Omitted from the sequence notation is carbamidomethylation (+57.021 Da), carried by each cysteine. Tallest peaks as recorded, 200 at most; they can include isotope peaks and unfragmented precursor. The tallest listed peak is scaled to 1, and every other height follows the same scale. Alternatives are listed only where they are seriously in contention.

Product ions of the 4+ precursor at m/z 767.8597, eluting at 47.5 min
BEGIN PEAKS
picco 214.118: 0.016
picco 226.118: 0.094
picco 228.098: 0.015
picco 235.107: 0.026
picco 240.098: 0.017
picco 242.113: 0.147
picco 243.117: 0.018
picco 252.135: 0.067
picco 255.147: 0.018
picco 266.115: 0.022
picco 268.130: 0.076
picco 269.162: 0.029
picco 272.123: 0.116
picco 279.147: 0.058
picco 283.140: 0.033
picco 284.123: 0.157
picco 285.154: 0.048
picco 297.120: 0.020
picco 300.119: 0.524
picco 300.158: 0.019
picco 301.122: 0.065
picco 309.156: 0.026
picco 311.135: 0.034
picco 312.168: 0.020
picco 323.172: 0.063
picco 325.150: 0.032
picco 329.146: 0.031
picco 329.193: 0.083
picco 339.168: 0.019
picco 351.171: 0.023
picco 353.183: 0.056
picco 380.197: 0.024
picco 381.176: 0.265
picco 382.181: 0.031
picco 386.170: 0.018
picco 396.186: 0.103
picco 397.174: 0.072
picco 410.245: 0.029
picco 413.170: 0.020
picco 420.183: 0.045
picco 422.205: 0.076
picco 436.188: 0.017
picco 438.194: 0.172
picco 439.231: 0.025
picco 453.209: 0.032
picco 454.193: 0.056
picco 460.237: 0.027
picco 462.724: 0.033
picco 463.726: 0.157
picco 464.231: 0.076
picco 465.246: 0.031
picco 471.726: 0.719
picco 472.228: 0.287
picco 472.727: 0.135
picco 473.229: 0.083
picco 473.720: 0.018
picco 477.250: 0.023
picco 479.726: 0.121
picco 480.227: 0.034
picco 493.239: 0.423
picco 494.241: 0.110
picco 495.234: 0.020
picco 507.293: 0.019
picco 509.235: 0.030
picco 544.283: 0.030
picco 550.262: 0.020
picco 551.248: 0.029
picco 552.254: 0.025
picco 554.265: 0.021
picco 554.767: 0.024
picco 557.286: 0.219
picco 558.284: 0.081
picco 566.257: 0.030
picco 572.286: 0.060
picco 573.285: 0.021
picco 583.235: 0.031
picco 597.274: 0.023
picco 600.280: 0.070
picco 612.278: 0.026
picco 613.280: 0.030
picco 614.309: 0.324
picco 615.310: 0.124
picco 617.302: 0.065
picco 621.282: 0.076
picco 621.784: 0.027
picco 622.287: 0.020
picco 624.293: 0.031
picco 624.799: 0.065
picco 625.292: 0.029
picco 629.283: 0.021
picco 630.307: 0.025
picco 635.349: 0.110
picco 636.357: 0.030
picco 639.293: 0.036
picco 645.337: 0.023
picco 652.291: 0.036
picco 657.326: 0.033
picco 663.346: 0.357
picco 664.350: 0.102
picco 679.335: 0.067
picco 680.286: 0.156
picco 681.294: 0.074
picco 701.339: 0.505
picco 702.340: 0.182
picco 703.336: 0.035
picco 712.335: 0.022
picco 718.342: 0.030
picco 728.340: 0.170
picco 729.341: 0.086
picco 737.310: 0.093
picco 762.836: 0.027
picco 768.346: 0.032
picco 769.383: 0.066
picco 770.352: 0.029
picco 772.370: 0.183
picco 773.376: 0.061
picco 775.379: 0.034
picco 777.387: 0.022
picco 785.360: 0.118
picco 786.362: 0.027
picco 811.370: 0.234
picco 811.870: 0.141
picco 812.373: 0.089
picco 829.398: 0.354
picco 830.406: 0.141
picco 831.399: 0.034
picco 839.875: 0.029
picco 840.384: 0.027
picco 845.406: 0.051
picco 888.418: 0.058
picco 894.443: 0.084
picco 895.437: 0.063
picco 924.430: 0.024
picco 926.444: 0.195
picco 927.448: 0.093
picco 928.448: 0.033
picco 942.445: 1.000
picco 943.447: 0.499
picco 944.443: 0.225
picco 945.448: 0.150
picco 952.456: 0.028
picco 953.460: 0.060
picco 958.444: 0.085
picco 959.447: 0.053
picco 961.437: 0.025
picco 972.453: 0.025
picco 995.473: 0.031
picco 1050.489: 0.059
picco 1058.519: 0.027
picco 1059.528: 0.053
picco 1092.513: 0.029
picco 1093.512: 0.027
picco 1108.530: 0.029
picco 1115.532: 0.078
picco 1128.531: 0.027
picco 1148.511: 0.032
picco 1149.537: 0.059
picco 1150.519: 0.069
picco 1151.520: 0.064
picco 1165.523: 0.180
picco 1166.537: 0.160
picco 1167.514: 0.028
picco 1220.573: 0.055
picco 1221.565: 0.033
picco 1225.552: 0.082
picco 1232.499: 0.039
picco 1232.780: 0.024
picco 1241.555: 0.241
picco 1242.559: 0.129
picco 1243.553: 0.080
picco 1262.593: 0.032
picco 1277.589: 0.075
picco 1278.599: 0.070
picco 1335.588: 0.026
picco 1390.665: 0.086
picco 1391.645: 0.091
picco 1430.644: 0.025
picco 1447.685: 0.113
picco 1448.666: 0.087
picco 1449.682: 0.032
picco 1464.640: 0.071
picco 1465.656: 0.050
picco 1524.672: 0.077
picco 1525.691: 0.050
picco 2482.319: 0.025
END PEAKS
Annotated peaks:
329.193: y3 +GPR
460.237: y4 +M
557.286: y5 +P
279.147: y5 2+
614.309: y6 +G
701.339: y7 +S
351.171: y7 2+
772.370: y8 +A
829.398: y9 +G
942.445: y10 +P[+15.9949]
471.726: y10 2+
1241.555: y13 +P[+15.9949]GE
621.282: y13 2+
1524.672: y16 +PGE
762.836: y16 2+
811.370: y17 2+ +P
839.875: y18 2+ +G
663.346: b8
1058.519: b12
1115.532: b13 +G
1390.665: b15 +FQ
1447.685: b16 +G
255.147: y2-NH3
312.168: y3-NH3
597.274: y6-NH3
924.430: y10-H2O
462.724: y10-H2O 2+
612.278: y13-H2O 2+
323.172: b4-H2O
645.337: b8-H2O
635.349: a8
226.118: internal PQ
242.113: internal GAP[+15.9949]
252.135: internal GPP
266.115: internal PGE-H2O
268.130: internal P[+15.9949]GP
283.140: internal GPQ
284.123: internal PGE
300.119: internal GEP[+15.9949]
309.156: internal GPPG
329.146: internal P[+15.9949]GAS
339.168: internal PGAP[+15.9949]
381.176: internal PPGE
396.186: internal P[+15.9949]GPQ
397.174: internal PGEP[+15.9949]
422.205: internal P[+15.9949]GPPG
453.209: internal P[+15.9949]GPQG
454.193: internal PGEP[+15.9949]G
493.239: internal P[+15.9949]GPPGA
551.248: internal PPGEP[+15.9949]G
583.235: internal PGEP[+15.9949]GE
600.280: internal P[+15.9949]GPQGF
243.117: internal GAP[+15.9949] iso1
301.122: internal GEP[+15.9949] iso1
382.181: internal PPGE iso1
472.228: y10 2+ iso1
472.727: y10 2+ iso2
473.229: y10 2+ iso3
494.241: internal P[+15.9949]GPPGA iso1
558.284: y5 iso1
615.310: y6 iso1
621.784: y13 2+ iso1
622.287: y13 2+ iso2
636.357: a8 iso1
664.350: b8 iso1
702.340: y7 iso1
773.376: y8 iso1
811.870: y17 2+ iso1
812.373: y17 2+ iso2
830.406: y9 iso1
840.384: y18 2+ iso1
943.447: y10 iso1
944.443: y10 iso2
945.448: y10 iso3
1242.559: y13 iso1
1243.553: y13 iso2
Potential peptides:
- GLP[+15.9949]GPPGAP[+15.9949]GPQGFQGPPGEP[+15.9949]GEP[+15.9949]GASGPMGPR | likely, 70%
Neutral mass: 3067.410 Da

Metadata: The sample was taken from Homo sapiens. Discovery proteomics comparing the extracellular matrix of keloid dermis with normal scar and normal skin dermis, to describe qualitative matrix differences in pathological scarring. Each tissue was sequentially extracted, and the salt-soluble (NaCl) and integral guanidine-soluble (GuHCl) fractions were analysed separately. Recorded for this sample: material: dermis (de-epithelialized skin); extract: 4 M guanidine hydrochloride (integral ECM fraction). Protease for the digest: trypsin. MS instrument: Q Exactive.